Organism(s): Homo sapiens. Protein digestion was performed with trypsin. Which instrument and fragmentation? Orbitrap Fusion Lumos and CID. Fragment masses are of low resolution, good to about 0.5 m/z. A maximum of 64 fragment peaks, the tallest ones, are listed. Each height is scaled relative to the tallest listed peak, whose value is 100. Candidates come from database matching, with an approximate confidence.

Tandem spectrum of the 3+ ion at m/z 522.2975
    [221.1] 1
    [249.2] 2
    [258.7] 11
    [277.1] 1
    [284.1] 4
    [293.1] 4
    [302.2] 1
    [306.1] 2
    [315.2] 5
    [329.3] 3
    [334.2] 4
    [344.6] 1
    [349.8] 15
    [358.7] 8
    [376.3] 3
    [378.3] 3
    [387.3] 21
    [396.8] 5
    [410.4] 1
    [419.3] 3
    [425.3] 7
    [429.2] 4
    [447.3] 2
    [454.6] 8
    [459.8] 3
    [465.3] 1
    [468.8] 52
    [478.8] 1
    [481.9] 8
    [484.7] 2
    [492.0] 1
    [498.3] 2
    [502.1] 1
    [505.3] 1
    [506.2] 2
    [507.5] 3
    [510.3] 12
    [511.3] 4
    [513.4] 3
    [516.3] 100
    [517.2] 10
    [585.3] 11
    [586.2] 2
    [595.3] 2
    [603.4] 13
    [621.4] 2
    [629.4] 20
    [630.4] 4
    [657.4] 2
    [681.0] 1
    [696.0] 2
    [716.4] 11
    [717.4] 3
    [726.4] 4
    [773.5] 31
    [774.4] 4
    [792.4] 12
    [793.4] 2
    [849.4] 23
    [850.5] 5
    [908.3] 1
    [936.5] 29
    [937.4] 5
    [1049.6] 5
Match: [TMT6plex]-AQSSLGYIPLMR, 0.99
Modified residues: a TMT 6/10/11-plex tag on the N-terminus | Formula: C67[13C]4H118N17[15N]O19S | Precursor error: +3.9 ppm | Intensity explained: 77% | Cleavages seen: 6 of 11 | Protein: Serine/threonine-protein kinase D2 (PRKD2, Q9BZL6) | Protein positions: 372-383 | Organism: Homo sapiens
Fragment annotation: {"y4^2 or b3^2": 258.7, "y5^2": 315.2, "b5^2": 358.7, "b6-H2O^2": 378.3, "b6^2": 387.3, "y6^2": 396.8, "y3": 419.3, "y7^2": 425.3, "b2": 429.2, "b7-H2O^2": 459.8, "b7^2": 468.8, "y8^2": 481.9, "y4 or b3": 516.3, "b4-H2O": 585.3, "b4": 603.4, "y5": 629.4, "b5": 716.4, "b5 M+1": 717.4, "b6": 773.5, "b6 M+1": 774.4, "y6": 792.4, "y6 M+1": 793.4, "y7": 849.4, "y7 M+1": 850.5, "b7": 936.5, "b7 M+1": 937.4}